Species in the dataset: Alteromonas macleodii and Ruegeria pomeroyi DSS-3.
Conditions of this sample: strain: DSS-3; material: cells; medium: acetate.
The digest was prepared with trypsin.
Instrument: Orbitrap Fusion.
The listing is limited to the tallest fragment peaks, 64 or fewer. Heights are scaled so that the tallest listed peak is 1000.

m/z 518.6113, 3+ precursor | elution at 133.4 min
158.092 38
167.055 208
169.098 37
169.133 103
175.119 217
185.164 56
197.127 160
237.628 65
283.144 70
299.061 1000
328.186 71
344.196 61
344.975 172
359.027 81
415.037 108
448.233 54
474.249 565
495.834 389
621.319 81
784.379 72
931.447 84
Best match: VLDVPVFYFPAMR
Match confidence: 99%
PTMs: none | Elemental formula: C76H112N16O17S | Monoisotopic mass: 1552.8112 Da | Precursor mass error: +0.6 ppm | Matched intensity: 36% | Backbone bonds with an ion: 6 of 12 | Source protein: LPS-assembly protein LptD (lptD, Q5LQN3) | Measured neutral mass: 1552.812 Da | Residues whose order the peaks leave open: V1-D3, V4-V6, P10-M12
Fragment matches: 474.25: y4; 175.12: y1; 931.45: y7; 621.32: y5; 784.38: y6; 328.19: b3; 237.63: y4^2; 344.20: internal-PVF; 185.16: a2; 158.09: y1-NH3